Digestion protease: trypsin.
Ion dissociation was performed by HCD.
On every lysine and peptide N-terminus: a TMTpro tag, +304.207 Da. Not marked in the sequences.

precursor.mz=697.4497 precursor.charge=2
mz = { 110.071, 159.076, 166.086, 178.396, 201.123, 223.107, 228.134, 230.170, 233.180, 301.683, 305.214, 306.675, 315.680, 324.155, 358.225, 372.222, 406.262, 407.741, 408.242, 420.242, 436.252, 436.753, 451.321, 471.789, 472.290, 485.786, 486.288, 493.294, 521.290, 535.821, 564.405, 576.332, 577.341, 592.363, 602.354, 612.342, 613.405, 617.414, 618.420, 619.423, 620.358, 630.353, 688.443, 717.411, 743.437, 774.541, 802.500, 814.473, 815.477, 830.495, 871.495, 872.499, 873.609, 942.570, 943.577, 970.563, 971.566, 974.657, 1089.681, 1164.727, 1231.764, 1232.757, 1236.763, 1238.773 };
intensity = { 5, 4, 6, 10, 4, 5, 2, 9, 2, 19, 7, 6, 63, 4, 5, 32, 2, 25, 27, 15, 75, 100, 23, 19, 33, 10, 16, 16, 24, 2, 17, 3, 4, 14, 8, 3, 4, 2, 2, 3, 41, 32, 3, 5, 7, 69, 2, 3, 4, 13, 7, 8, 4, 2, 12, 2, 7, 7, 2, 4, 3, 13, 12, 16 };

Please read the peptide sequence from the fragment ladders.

A precursor at m/z 697.4497 with charge 2+ means a neutral mass of 1392.885 Da.

y series | from C-terminus | start H2O + H+ (19.018):
y1 451.321: +432.303 = K(+304.21)
y2 564.405: +113.084 = L/I
y4 774.541: +210.136 = a gap (could be L/I + P, in either order)
y5 873.609: +99.068 = V
y6 974.657: +101.048 = T
From the final y ion to the full peptide (MH+): 419.24 = D with the terminal +304.21

Reading from the N-terminal end, the b series starts at a proton (1.007):
b1 420.242: +419.235 = D with the terminal +304.21
b2 521.290: +101.048 = T
b3 620.358: +99.068 = V
b4 717.411: +97.053 = P
b5 830.495: +113.084 = L/I
b6 943.577: +113.082 = L/I
What remains between the final b ion and the whole peptide (MH+, less water)? 432.30 = K(+304.21)

DTVPILK, calculated mass 1392.884 Da, is the peptide that was matched. The steps do not tell L from I, so the letters chosen there are not shown by the ladders.

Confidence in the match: 0.99
Assignments:
| m/z | ion |
|---|---|
| 451.32 | y1 |
| 564.41 | y2 |
| 774.54 | y4 |
| 873.61 | y5 |
| 974.66 | y6 |
| 420.24 | b1 |
| 521.29 | b2 |
| 620.36 | b3 |
| 717.41 | b4 |
| 830.50 | b5 |
| 943.58 | b6 |
| 602.35 | b3-H2O |
| 493.29 | a2 |
| 592.36 | a3 |
| 802.50 | a5 |
| 688.44 | precursor-H2O^2 |
| 305.21 | whole tag |